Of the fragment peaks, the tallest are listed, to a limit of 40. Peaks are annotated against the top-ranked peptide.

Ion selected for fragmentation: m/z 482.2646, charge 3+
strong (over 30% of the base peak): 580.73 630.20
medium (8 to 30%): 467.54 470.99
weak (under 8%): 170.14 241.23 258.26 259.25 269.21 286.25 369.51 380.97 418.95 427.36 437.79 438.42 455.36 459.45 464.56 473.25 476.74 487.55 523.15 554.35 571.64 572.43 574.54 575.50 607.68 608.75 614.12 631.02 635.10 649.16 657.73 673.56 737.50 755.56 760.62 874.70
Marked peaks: y5 at 574.54; y6 +V at 673.56; y7 +S at 760.62; y9++ +VN at 487.55; y10++ +A at 523.15; y11++ +D at 580.73; y12++ +V at 630.20; b2 +WV at 286.25; precursor-H2O+++ at 476.74; y5 iso1 at 575.50
Call: WVDAVNSVDAIKK [confident, 99%]
PTMs: none; Formula: C65H105N17O20; Calculated monoisotopic mass: 1443.7722 Da; Explained intensity: 67%

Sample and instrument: The sample analysed here came from Selaginella moellendorffii. Conditions of this sample: run type: fraction series; material: green tissue; extract: native protein extract, size exclusion chromatography; fraction: SEC fraction 30. Enzyme used for proteolysis: trypsin. Instrument | Orbitrap Fusion Lumos. Fragment m/z values are accurate only to about 0.5.